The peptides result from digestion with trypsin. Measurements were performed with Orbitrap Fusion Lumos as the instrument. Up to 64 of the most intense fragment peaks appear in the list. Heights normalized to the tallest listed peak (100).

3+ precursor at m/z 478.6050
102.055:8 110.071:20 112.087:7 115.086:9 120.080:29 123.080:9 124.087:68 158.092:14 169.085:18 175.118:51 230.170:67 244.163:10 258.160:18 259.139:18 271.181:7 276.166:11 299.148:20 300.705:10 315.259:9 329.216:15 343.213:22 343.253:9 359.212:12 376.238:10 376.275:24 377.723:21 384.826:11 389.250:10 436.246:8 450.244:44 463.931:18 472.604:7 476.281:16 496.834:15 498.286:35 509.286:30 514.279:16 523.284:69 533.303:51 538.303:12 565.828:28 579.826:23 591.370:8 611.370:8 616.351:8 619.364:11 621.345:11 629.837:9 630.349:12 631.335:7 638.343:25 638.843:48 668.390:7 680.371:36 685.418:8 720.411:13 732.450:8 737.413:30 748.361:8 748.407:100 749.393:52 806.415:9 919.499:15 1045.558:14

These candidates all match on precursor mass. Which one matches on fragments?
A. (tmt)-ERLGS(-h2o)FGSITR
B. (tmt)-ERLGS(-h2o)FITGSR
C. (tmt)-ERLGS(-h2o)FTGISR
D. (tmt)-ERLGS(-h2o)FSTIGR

A fits best.

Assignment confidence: 90%
Explained peaks:
m/z 523.284: b8++
m/z 230.170: tag ion
m/z 749.393: y7
m/z 533.303: y5
m/z 175.118: y1
m/z 680.371: y6
m/z 498.286: b2-NH3
m/z 737.413: b5-NH3
m/z 120.080: F immonium
m/z 579.826: b9++
m/z 343.213: b4++
m/z 377.723: b5++
m/z 259.139: y2-NH3
m/z 258.160: b2++
m/z 514.279: b8-H2O++
m/z 476.281: y4
m/z 919.499: y9
m/z 1045.558: b8
m/z 158.092: y1-NH3
m/z 538.303: y10++
m/z 630.349: b10++
m/z 359.212: b1
m/z 621.345: b10-H2O++
m/z 276.166: y2
m/z 389.250: y3
m/z 806.415: y8
m/z 611.370: b3-NH3
m/z 102.055: E immonium
m/z 685.418: b4
m/z 668.390: b4-NH3
m/z 472.604: parent-H2O+++
m/z 112.087: R-NH3 immonium